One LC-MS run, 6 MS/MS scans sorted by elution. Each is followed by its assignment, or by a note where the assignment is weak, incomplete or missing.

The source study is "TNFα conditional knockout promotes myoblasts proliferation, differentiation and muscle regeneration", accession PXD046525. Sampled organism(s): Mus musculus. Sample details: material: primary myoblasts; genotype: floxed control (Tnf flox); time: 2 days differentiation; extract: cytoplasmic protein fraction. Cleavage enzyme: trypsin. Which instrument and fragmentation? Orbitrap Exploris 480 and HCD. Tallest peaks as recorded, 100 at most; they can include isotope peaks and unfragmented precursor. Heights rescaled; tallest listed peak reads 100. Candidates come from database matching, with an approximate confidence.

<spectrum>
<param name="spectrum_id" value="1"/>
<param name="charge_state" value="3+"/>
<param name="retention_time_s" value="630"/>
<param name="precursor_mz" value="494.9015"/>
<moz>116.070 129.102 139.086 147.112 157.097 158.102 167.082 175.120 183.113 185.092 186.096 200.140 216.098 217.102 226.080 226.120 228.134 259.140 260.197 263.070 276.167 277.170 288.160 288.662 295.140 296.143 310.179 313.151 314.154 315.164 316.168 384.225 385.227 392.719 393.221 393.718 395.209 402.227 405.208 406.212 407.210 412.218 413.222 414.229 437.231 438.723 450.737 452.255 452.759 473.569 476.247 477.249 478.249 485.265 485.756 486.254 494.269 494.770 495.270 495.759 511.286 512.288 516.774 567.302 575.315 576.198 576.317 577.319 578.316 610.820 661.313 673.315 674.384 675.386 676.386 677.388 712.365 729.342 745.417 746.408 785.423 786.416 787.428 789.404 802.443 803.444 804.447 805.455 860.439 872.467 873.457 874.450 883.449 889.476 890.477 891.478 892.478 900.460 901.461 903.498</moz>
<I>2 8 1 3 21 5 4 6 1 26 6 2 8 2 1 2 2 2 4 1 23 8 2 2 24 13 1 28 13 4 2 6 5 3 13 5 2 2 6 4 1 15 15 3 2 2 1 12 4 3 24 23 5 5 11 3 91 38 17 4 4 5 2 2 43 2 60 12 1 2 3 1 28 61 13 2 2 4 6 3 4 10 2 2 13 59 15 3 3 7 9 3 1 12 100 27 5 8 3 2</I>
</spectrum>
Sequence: no peptide assigned
Measured neutral mass: 1481.683 Da

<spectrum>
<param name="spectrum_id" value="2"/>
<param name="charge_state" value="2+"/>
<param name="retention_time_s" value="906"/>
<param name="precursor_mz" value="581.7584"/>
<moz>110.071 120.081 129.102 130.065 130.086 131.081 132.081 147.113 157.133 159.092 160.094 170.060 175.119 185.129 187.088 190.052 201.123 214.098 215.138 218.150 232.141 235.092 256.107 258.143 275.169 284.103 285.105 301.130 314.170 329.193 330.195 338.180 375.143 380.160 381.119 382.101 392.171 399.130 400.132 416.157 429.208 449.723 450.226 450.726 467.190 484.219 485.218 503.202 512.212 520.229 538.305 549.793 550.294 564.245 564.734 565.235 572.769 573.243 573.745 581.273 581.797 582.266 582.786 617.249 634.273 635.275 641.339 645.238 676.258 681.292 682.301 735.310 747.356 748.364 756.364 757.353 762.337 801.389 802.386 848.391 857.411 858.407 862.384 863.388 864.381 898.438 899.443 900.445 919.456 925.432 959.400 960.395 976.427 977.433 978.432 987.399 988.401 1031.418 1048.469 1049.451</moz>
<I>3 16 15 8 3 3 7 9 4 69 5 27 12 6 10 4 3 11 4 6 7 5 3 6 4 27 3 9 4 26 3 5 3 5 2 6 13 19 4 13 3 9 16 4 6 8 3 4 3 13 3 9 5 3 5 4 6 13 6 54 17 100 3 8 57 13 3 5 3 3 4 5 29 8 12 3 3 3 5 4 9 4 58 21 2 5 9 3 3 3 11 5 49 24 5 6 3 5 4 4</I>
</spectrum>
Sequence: no reliable match
Measured neutral mass: 1161.502 Da

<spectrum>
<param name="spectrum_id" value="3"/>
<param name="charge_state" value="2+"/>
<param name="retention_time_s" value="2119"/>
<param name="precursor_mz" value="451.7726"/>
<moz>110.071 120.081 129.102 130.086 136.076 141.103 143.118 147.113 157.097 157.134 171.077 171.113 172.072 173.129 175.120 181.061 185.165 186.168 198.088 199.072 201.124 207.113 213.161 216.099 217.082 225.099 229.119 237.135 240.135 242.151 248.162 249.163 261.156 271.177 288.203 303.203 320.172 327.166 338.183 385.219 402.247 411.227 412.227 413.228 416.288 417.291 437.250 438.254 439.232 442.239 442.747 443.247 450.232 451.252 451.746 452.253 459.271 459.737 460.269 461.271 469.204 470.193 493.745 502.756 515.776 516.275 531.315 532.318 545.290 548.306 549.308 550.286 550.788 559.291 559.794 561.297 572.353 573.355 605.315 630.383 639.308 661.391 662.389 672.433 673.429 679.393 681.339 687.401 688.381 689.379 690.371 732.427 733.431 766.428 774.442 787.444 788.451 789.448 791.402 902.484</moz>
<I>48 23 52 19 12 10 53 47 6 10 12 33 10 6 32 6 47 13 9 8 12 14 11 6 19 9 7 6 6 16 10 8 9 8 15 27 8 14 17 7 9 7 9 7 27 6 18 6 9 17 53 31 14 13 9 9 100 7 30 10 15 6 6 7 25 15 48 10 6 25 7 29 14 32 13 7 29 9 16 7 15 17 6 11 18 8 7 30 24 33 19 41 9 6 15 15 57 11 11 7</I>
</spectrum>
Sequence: KSRSLSPK
Confidence in the match: tentative, 60%
Could also be: none in contention
Measured neutral mass: 901.531 Da
Explained peaks: 129.102 -> y1-H2O; 130.086 -> y1-NH3; 147.113 -> y1; 442.239 -> b4-NH3; 459.271 -> b4; 531.315 -> y5; 532.318 -> y5 13C; 572.353 -> b5; 573.355 -> b5 13C; 774.442 -> y7

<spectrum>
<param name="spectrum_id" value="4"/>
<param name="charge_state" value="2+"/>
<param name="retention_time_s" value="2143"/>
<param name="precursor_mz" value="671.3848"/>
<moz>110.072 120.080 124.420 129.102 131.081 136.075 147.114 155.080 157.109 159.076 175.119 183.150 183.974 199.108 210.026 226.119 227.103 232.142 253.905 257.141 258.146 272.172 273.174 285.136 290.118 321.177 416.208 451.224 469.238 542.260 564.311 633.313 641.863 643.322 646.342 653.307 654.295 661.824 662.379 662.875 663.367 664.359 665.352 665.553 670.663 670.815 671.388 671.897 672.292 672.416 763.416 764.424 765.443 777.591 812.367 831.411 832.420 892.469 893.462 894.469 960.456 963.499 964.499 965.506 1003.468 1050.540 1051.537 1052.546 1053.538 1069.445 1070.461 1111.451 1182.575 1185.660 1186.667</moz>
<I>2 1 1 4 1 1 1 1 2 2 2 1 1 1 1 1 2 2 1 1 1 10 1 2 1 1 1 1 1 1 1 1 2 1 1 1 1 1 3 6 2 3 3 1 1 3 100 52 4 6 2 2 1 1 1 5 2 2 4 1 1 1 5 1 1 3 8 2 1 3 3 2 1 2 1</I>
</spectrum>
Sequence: unknown
Measured neutral mass: 1340.755 Da

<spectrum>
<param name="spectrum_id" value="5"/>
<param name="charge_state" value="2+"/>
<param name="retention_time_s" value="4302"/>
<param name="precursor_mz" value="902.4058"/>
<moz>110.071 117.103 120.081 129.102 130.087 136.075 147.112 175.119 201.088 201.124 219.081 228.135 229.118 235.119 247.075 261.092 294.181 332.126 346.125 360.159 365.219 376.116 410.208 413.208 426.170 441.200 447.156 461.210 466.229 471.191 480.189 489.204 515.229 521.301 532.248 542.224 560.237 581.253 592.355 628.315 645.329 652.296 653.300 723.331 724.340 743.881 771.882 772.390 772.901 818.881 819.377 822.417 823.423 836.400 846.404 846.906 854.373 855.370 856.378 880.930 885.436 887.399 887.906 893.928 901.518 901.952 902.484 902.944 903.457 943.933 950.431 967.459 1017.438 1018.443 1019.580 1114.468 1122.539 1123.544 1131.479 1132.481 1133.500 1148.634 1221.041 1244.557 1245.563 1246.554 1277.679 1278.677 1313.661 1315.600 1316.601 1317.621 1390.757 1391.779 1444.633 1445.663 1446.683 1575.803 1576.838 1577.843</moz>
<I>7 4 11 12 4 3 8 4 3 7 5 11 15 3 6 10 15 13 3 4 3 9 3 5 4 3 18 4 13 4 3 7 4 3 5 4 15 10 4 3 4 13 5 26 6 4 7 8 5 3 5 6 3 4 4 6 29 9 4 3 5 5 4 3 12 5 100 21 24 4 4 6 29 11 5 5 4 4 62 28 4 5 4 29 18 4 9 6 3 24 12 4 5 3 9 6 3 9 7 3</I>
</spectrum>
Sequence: no peptide assigned
Measured neutral mass: 1802.797 Da
A peptide near this m/z would explain some peaks: LNMEAINYMAADGDFK, 2+, precursor 901.91. Ions: 147.112 -> y1; 228.135 -> b2; 294.181 -> y2; 466.229 -> y4; 581.253 -> y5; 652.296 -> y6; 723.331 -> y7; 854.373 -> y8; 1017.438 -> y9; 1131.479 -> y10; 1244.557 -> y11; 1315.600 -> y12; 1444.633 -> y13

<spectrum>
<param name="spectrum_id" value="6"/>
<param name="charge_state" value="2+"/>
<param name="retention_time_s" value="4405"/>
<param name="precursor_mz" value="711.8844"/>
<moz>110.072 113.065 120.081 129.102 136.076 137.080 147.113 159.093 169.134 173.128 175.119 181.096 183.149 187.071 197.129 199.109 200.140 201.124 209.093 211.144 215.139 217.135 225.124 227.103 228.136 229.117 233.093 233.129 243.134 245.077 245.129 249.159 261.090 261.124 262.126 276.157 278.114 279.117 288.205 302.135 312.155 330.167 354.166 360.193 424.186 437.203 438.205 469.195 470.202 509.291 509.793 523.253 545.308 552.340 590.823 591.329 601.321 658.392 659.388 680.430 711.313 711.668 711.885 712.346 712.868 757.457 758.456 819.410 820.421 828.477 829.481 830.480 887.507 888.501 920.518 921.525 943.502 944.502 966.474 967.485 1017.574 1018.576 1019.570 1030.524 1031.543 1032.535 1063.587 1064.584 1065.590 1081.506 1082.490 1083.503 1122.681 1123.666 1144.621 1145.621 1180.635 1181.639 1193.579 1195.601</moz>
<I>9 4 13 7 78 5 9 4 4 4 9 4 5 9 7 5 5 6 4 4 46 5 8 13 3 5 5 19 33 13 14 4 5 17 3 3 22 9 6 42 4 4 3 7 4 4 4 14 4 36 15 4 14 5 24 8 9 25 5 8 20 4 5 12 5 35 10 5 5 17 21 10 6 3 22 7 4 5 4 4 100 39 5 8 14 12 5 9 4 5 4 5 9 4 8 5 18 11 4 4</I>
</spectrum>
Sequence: no peptide assigned
Measured neutral mass: 1421.754 Da